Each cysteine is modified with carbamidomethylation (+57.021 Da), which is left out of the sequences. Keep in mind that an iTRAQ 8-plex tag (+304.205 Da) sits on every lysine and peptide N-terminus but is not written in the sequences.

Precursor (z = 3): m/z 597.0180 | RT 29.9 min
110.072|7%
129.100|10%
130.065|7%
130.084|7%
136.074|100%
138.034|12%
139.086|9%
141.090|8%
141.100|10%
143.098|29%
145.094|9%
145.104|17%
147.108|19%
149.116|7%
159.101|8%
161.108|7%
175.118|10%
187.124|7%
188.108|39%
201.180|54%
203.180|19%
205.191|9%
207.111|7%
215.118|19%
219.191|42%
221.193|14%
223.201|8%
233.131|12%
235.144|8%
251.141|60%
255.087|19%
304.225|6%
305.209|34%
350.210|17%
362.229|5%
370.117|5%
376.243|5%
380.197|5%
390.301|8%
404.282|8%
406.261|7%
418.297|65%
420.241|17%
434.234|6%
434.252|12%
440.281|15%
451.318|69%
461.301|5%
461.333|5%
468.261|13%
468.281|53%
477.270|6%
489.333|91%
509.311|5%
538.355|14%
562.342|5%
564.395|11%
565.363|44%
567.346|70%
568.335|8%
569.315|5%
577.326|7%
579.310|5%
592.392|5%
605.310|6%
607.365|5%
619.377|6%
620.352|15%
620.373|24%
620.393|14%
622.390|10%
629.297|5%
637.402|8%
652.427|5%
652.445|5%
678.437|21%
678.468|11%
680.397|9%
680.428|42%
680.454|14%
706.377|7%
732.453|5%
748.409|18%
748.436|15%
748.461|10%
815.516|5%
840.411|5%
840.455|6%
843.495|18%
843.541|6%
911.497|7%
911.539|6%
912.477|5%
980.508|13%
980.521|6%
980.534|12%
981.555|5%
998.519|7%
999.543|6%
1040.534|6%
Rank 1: LAMQYSLLNK
Probability: 99%
Calculated mass: 1788.0429 Da | Precursor mass error: -6.0 ppm | Share of listed intensity explained: 28% | Observed mass: 1788.032 Da | Residues the ladder does not order: none
Assigned peaks: 451.318 y1; 565.363 y2; 418.297 b1; 489.333 b2; 620.373 b3; 748.436 b4; 911.497 b5; 998.519 b6; 980.521 b6-H2O; 390.301 a1; 477.270 YSLL internal; 136.074 imm. Y

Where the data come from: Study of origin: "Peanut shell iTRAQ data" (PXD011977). The sample material stems from Arachis hypogaea. The sample: run type: fraction series; material: shell; extract: high-pH reversed-phase peptide fraction; itraq channels: mixed treatment conditions. Enzyme used for proteolysis: trypsin. Data acquired on TripleTOF 5600.